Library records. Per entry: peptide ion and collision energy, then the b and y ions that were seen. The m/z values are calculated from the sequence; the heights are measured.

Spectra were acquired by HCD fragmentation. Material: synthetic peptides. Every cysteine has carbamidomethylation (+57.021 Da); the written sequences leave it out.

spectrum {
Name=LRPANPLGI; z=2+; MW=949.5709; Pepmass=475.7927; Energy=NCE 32
[132.1019,5%] [y1]
[189.1234,9%] [y2]
[270.1924,3%] [b2]
[276.6663,8%] [b5++]
[325.1927,9%] [b6++]
[399.2602,3%] [y4]
[438.2823,2%] [b4]
[552.3253,100%] [b5]
[649.3780,1%] [b6]
[762.4621,11%] [b7]
[819.4835,10%] [b8]
}

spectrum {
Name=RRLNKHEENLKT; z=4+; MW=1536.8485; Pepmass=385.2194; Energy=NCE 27
[120.0655,48%] [y1]
[248.1605,9%] [y2]
[269.1683,3%] [b6+++]
[312.1825,11%] [b7+++]
[334.7194,16%] [b5++]
[355.1967,17%] [b8+++]
[393.2110,32%] [b9+++]
[403.2488,11%] [b6++]
[430.9057,31%] [b10+++]
[467.7701,8%] [b7++]
[473.6040,13%] [b11+++]
[475.2875,6%] [y4]
[532.2914,15%] [b8++]
[589.3129,100%] [b9++]
[604.3301,4%] [y5]
[645.8549,42%] [b10++]
[733.3727,2%] [y6]
}

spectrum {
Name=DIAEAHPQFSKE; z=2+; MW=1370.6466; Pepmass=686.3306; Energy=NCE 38
[148.0604,12%] [y1]
[229.1183,100%] [b2]
[276.1554,40%] [y2]
[300.1554,45%] [b3]
[363.1874,27%] [y3]
[429.1980,25%] [b4]
[436.7167,3%] [y7++]
[472.2352,7%] [y8++]
[500.2351,14%] [b5]
[510.2558,35%] [y4]
[572.2751,5%] [y10++]
[628.8171,2%] [y11++]
[637.2940,31%] [b6]
[638.3144,13%] [y5]
[734.3468,3%] [b7]
[735.3672,99%] [y6]
[862.4053,10%] [b8]
[872.4261,8%] [y7]
[943.4632,8%] [y8]
[1009.4738,5%] [b9]
[1072.5059,6%] [y9]
[1096.5059,3%] [b10]
[1143.5430,16%] [y10]
}

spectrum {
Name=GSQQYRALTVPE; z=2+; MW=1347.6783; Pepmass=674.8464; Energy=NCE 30
[148.0604,1%] [y1]
[245.1132,100%] [y2]
[344.1816,3%] [y3]
[503.2592,2%] [b9++]
[720.3423,1%] [b6]
[791.3795,1%] [b7]
[904.4636,2%] [b8]
[1005.5112,7%] [b9]
[1076.5735,17%] [y9]
[1104.5796,32%] [b10]
}

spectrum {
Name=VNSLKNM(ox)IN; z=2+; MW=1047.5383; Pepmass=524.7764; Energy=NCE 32
[133.0608,100%] [y1]
[214.1186,81%] [b2]
[246.1448,21%] [y2]
[301.1506,29%] [b3]
[402.2076,17%] [b7++]
[507.2232,12%] [y4]
[635.3181,52%] [y5]
[656.3726,15%] [b6]
[748.4022,25%] [y6]
[803.4080,46%] [b7]
[835.4342,90%] [y7]
[949.4772,29%] [y8]
}

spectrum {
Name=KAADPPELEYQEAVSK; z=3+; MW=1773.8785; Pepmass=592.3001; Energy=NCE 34
[147.1128,11%] [y1]
[234.1448,45%] [y2]
[242.1317,2%] [b5++]
[271.1765,5%] [b3]
[290.6581,8%] [b6++]
[331.1794,2%] [y6++]
[333.2133,18%] [y3]
[355.1794,6%] [b7++]
[386.2034,48%] [b4]
[404.2504,26%] [y4]
[411.7214,3%] [b8++]
[412.7111,7%] [y7++]
[476.2427,8%] [b9++]
[483.2562,37%] [b5]
[533.2930,37%] [y5]
[557.7744,3%] [b10++]
[580.3090,2%] [b6]
[621.8037,2%] [b11++]
[661.3515,35%] [y6]
[686.3250,3%] [b12++]
[695.3484,4%] [y12++]
[709.3515,100%] [b7]
[822.4356,36%] [b8]
[824.4149,61%] [y7]
[951.4782,36%] [b9]
[953.4575,28%] [y8]
[1066.5415,10%] [y9]
[1114.5415,3%] [b10]
[1195.5841,3%] [y10]
}

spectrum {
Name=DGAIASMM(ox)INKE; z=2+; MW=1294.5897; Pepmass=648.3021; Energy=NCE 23
[148.0604,15%] [y1]
[173.0557,16%] [b2]
[244.0928,94%] [b3]
[276.1554,24%] [y2]
[357.1768,42%] [b4]
[390.1983,14%] [y3]
[428.2140,23%] [b5]
[470.2173,3%] [y8++]
[503.2824,8%] [y4]
[515.2460,5%] [b6]
[526.7594,18%] [y9++]
[562.2780,4%] [y10++]
[574.7756,11%] [b11++]
[646.2865,2%] [b7]
[650.3178,9%] [y5]
[781.3583,14%] [y6]
[793.3219,7%] [b8]
[868.3903,54%] [y7]
[906.4059,7%] [b9]
[939.4274,100%] [y8]
[1020.4489,7%] [b10]
[1052.5115,21%] [y9]
}

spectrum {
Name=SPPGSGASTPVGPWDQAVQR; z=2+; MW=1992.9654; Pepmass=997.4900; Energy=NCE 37
[175.1190,20%] [y1]
[185.0921,47%] [b2]
[282.1448,8%] [b3]
[303.1775,12%] [y2]
[339.1663,15%] [b4]
[402.2459,8%] [y3]
[426.1983,6%] [b5]
[473.2831,11%] [y4]
[483.2198,5%] [b6]
[554.2569,18%] [b7]
[601.3416,96%] [y5]
[626.8253,2%] [y11++]
[641.2889,4%] [b8]
[716.3686,10%] [y6]
[742.3366,5%] [b9]
[902.4479,4%] [y7]
[905.4476,1%] [y18++]
[938.4578,1%] [b11]
[953.9739,17%] [y19++]
[999.5007,21%] [y8]
[1056.5221,48%] [y9]
[1155.5906,8%] [y10]
[1252.6433,100%] [y11]
[1353.6909,14%] [y12]
[1440.7230,20%] [y13]
[1511.7601,6%] [y14]
[1568.7816,9%] [y15]
[1655.8136,5%] [y16]
[1712.8351,8%] [y17]
[1809.8878,30%] [y18]
}